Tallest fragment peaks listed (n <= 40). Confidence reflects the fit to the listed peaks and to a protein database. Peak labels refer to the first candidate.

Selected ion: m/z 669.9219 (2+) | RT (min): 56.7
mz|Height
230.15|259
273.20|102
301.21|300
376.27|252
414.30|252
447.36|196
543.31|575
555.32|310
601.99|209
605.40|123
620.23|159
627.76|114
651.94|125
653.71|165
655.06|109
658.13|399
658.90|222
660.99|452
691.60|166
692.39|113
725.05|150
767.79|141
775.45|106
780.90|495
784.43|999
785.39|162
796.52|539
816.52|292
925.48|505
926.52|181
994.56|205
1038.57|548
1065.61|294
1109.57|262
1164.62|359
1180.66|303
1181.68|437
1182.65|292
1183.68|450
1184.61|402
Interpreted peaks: 555.32 y5, 796.52 y7, 925.48 y8, 1038.57 y9, 301.21 b1, 414.30 b2, 543.31 b3, 784.43 b5, 994.56 b7, 1065.61 b8, 1164.62 b9, 273.20 a1, 660.99 prec-18^2+, 785.39 b5 isotope, 926.52 y8 isotope
Ranked matches:
  [TMT6plex]-ALEQLPLAVR, 99%
Mods: a TMT 6/10/11-plex tag on the N-terminus
Calculated monoisotopic mass: 1337.8234 Da
Species: Mus musculus
Measured neutral mass: 1337.829 Da
Order not shown by the fragments: Q4-L5, P6-L7

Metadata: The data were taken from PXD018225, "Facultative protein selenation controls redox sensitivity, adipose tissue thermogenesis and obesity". Sample source (organism): Mus musculus. The proteins had been digested by trypsin. The spectra come from LTQ Orbitrap Velos, and fragmentation was by CID. Fragment masses are of low resolution, good to about 0.5 m/z.